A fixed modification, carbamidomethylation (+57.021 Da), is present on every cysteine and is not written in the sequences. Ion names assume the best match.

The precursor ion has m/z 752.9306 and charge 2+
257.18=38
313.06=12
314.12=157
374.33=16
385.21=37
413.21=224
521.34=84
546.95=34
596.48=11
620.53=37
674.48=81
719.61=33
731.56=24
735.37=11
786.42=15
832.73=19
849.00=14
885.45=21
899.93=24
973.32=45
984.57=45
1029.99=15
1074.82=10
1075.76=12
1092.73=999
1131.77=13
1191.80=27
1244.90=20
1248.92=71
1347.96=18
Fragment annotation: 374.33 = y3; 521.34 = y4; 620.53 = y5; 719.61 = y6; 1092.73 = y9; 546.95 = y9++; 1191.80 = y10; 1248.92 = y11; 674.48 = y12++; 257.18 = b2; 314.12 = b3; 413.21 = b4; 786.42 = b7; 885.45 = b8; 984.57 = b9; 1131.77 = b10; 1244.90 = b11; 385.21 = a4
Rank 1: [Carbamyl]-NVGVPYIVVFLNK
Probability: 90%
Modifications: carbamylation on the N-terminus | Elemental formula: C72H113N17O18 | Intensity explained: 90% | Source protein: Elongation factor Tu (tuf, P33166) | Taxon: Bacillus subtilis | Neutral mass: 1503.847 Da

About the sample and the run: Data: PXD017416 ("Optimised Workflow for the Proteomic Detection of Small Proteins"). The biological material was derived from Bacillus subtilis subsp. subtilis str. 168. The peptides come from proteins digested with trypsin. Fragmentation technique: CID. Fragments were measured at unit resolution, so match them within 0.5 m/z.